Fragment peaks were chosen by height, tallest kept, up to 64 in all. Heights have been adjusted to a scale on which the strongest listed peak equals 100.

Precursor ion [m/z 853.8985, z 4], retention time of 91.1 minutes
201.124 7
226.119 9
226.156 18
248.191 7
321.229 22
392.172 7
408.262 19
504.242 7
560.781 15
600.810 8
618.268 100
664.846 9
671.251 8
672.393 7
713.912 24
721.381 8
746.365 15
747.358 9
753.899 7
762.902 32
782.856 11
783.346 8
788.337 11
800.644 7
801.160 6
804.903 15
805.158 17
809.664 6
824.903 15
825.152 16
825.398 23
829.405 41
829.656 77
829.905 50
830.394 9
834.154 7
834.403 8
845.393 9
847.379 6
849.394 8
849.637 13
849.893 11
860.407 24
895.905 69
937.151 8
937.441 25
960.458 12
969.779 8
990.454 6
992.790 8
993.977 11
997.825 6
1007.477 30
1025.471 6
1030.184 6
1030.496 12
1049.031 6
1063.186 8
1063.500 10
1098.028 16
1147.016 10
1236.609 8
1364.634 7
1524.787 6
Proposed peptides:
1) KPLS[+79.9663]PVRDNIQLT[+79.9663]PEAEEDIFNKPEC[+57.0215]GR: 99%
Monoisotopic mass: 3411.5571 Da
Matched intensity: 71%
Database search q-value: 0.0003
From protein: Exonuclease 1 (EXO1, Q9UQ84)
Species: Homo sapiens
Observed mass: 3411.565 Da
Assignments:
201.124 7 unknown
226.119 9 unknown
226.156 18 b2
248.191 7 unknown
321.229 22 b3-18
392.172 7 y3
408.262 19 b4-98
504.242 7 y8^2+
560.781 15 y9^2+
600.810 8 b10^2+
618.268 100 y5
664.846 9 b11^2+
671.251 8 PEAEED internal
672.393 7 b12-98^2+
713.912 24 unknown
721.381 8 b12^2+
746.365 15 y6
747.358 9 unknown
753.899 7 unknown
762.902 32 b13-98^2+
782.856 11 y13^2+
783.346 8 unknown
788.337 11 unknown
800.644 7 unknown
801.160 6 unknown
804.903 15 unknown
805.158 17 unknown
809.664 6 unknown
824.903 15 unknown
825.152 16 unknown
825.398 23 unknown
829.405 41 parent-98^4+
829.656 77 parent-98^4+ iso1
829.905 50 parent-98^4+ iso2
830.394 9 unknown
834.154 7 unknown
834.403 8 unknown
845.393 9 unknown
847.379 6 y14^2+
849.394 8 parent-18^4+
849.637 13 parent-17^4+
849.893 11 parent-17^4+ iso1
860.407 24 y7
895.905 69 y15^2+
937.151 8 unknown
937.441 25 y23^3+
960.458 12 b16^2+
969.779 8 y24^3+
990.454 6 y8-17
992.790 8 unknown
993.977 11 y17-98^2+
997.825 6 unknown
1007.477 30 y8
1025.471 6 unknown
1030.184 6 unknown
1030.496 12 unknown
1049.031 6 unknown
1063.186 8 unknown
1063.500 10 unknown
1098.028 16 b19-98^2+
1147.016 10 b19^2+
1236.609 8 unknown
1364.634 7 y11
1524.787 6 b13-98

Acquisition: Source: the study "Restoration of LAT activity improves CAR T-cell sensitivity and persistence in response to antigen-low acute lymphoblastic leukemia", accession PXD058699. Organism: Homo sapiens. The sample: strain: Jurkat (CD22BBz CAR clone) co-incubated with NALM6; material: cells; time: 15 min co-incubation; extract: phosphopeptides (TiO2 and Fe-NTA enrichment); fraction: high pH fraction 6. Enzyme used for proteolysis: trypsin. The instrument was Q Exactive HF-X, and the fragmentation method was HCD.